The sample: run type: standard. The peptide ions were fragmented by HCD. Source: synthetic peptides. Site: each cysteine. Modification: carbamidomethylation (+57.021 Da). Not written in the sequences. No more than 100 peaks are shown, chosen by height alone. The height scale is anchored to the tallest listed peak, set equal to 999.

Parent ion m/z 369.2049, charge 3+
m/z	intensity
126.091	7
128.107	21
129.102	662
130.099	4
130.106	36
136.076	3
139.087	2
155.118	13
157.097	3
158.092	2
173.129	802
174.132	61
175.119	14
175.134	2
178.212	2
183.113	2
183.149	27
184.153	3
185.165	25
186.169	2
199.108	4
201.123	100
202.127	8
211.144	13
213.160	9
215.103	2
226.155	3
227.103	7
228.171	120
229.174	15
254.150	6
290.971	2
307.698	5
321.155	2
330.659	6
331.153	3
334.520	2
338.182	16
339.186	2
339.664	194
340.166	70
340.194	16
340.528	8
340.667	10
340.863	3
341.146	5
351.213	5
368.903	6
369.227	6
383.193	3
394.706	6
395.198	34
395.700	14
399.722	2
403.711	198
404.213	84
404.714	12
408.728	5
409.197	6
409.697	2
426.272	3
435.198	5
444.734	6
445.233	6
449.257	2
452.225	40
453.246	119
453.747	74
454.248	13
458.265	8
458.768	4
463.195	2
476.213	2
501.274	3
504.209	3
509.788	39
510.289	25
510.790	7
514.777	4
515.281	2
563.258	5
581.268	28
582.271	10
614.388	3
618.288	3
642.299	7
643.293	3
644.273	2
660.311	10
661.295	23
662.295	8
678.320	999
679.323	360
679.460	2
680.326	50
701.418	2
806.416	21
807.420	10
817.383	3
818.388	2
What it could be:
1. SLVKPENYR (99%)
Modifications: none | Molecular formula: C49H80N14O15 | Theoretical neutral mass: 1104.5928 Da | Precursor error: +0.1 ppm | Explained intensity: 81% | Observed mass: 1104.593 Da | Stretches of unproven order: none
Fragment assignments:
136.076 → immonium Y
158.092 → y1-NH3
173.129 → a2
174.132 → a2 isotope
175.119 → y1
175.134 → a2 2nd isotope
183.113 → b2-H2O
185.165 → internal LV-CO
186.169 → internal LV-CO isotope
199.108 → internal PE-CO
201.123 → b2
202.127 → b2 isotope
213.160 → internal LV
226.155 → internal KP
227.103 → internal PE
228.171 → internal VK
229.174 → internal VK isotope
321.155 → y2-NH3
330.659 → y5-H2O++
331.153 → y5-NH3++
338.182 → y2
339.186 → y2 isotope
339.664 → y5++
340.166 → y5++ isotope
340.194 → y8+++
340.528 → y8+++ isotope
340.667 → y5++ 2nd isotope
340.863 → y8+++ 2nd isotope
341.146 → internal PEN
394.706 → y6-H2O++
395.198 → y6-NH3++
395.700 → y6-NH3++ isotope
403.711 → y6++
404.213 → y6++ isotope
404.714 → y6++ 2nd isotope
435.198 → y3-NH3
444.734 → y7-NH3++
445.233 → y7-NH3++ isotope
452.225 → y3
453.246 → y7++
453.747 → y7++ isotope
454.248 → y7++ 2nd isotope
501.274 → y8-NH3++
504.209 → internal PENY
509.788 → y8++
510.289 → y8++ isotope
510.790 → y8++ 2nd isotope
563.258 → y4-H2O
581.268 → y4
582.271 → y4 isotope
660.311 → y5-H2O
661.295 → y5-NH3
662.295 → y5-NH3 isotope
678.320 → y5
679.323 → y5 isotope
680.326 → y5 2nd isotope
806.416 → y6
807.420 → y6 isotope